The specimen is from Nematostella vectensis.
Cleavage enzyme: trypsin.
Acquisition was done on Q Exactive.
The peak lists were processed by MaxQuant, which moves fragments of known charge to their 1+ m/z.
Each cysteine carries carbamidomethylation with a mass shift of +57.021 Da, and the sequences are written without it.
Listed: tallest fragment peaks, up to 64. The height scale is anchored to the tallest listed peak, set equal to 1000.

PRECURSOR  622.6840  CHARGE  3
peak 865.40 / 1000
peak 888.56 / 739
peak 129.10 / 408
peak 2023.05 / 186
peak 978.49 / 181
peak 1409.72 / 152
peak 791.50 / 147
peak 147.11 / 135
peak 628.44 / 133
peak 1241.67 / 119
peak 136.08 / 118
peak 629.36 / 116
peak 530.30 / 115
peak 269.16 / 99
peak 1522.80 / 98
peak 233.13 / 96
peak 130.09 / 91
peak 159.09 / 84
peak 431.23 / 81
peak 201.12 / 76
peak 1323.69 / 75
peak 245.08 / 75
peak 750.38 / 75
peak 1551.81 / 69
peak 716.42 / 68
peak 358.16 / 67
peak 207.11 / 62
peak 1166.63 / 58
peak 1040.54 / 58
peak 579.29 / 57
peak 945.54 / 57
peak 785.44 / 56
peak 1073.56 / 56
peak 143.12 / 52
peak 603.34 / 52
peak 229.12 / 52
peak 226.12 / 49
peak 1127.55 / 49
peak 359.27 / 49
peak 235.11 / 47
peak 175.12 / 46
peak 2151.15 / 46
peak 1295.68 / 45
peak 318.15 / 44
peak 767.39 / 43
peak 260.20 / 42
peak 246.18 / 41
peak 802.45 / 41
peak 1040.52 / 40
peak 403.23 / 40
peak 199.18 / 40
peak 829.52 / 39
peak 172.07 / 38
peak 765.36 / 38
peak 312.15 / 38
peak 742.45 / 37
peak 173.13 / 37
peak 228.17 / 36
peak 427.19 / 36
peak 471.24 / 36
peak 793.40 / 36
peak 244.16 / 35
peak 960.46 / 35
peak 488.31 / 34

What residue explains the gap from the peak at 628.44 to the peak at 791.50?
Observed difference: 163.06. Matching residue: tyrosine (Y). Residue mass: 163.06.

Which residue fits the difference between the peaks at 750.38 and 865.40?
For a gap of 115.02, the match is aspartate (D), with residue mass 115.03.

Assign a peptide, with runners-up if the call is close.
- SRYTLEDIPYGLVVIK | 99%

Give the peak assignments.
865.40 b7 | 888.56 y8 | 129.10 y1-H2O | 978.49 b8 | 791.50 y7 | 147.11 y1 | 628.44 y6 | 136.08 imm(Y) | 629.36 internal PYGLVV | 530.30 internal PYGLV | 130.09 y1-NH3 | 431.23 internal IPYG | 201.12 internal DI-CO | 245.08 internal ED | 750.38 b6 | 358.16 internal LED | 229.12 internal DI | 359.27 y3 | 318.15 internal PYG | 260.20 y2 | 471.24 internal LEDI

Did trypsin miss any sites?
1 in total, after R2.

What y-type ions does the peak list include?
y1, y2, y3, y6, y7 and y8.